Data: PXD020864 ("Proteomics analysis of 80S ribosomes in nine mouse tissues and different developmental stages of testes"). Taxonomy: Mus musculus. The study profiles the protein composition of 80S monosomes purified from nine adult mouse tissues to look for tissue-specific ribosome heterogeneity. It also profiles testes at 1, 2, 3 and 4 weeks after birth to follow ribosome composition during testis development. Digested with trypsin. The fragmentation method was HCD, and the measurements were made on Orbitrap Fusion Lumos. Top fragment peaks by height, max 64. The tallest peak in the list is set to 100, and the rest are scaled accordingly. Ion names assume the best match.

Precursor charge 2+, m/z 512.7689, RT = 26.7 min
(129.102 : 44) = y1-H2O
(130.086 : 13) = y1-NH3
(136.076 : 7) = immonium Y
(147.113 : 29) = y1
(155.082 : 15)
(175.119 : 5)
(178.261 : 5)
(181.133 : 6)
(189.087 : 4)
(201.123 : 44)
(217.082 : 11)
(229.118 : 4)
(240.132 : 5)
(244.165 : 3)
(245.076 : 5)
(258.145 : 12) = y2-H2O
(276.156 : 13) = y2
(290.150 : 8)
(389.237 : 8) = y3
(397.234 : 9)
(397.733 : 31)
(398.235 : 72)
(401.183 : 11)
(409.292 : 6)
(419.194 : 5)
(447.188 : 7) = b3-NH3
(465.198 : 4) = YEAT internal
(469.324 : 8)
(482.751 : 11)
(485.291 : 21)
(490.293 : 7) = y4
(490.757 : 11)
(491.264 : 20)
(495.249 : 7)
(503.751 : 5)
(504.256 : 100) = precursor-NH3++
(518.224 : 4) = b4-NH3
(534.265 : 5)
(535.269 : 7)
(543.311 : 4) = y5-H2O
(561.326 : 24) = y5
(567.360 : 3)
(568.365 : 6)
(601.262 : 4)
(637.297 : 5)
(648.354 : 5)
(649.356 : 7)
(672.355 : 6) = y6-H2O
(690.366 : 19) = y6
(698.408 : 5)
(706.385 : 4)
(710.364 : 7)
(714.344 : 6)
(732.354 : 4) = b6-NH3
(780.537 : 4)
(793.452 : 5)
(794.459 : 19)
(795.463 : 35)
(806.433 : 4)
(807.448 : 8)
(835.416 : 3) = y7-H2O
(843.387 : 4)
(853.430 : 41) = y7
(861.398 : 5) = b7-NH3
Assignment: [Carbamyl]-KYEATLEK, probable, 85%; alternatively K[Carbamyl]YEATLEK, unlikely, 5%
These differ only in where the modification sits.
Modified residues: carbamylation on the N-terminus; Calculated mass: 1023.5237 Da; Share of listed intensity explained: 43%; Bond coverage: 7 of 7; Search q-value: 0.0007; Protein match: Albumin (Alb, P07724); Residues: 376-383; Measured neutral mass: 1023.523 Da